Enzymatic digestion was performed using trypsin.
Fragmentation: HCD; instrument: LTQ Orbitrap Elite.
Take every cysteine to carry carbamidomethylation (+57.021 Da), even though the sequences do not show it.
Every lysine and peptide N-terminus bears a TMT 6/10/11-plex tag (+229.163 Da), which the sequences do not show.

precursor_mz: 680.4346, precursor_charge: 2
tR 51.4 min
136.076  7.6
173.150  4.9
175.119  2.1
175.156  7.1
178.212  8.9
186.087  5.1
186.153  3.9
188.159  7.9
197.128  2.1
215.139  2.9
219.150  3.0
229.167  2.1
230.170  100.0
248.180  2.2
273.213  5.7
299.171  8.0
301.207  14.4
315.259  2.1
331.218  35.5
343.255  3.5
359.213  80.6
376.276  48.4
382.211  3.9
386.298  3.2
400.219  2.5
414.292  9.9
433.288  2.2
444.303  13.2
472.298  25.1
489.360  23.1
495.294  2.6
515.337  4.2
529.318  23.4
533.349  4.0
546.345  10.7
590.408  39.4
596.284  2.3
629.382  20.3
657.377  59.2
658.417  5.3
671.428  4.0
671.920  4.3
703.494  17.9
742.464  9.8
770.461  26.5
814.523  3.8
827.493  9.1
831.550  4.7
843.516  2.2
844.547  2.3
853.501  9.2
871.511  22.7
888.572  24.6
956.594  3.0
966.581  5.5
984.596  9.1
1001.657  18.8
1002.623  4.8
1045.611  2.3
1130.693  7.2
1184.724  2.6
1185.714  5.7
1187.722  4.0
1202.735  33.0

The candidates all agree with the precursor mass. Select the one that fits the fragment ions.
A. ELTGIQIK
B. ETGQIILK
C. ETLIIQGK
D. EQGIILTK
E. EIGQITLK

Result: E, EIGQITLK.

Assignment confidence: 0.99
Peak annotations: internal GQ at 186.087, internal IT-H2O at 197.128, internal IT at 215.139, whole tag at 230.170, internal IGQ at 299.171, a1 at 331.218, b1 at 359.213, y1 at 376.276, internal GQIT at 400.219, a2 at 444.303, b2 at 472.298, y2 at 489.360, b3 at 529.318, y3 at 590.408, a4 at 629.382, b4 at 657.377, parent-H2O++ at 671.428, parent-NH3++ at 671.920, y4 at 703.494, a5 at 742.464, b5 at 770.461, y5-NH3 at 814.523, y5 at 831.550, a6 at 843.516, b6-H2O at 853.501, b6 at 871.511, y6 at 888.572, a7 at 956.594, b7-H2O at 966.581, b7 at 984.596, y7 at 1001.657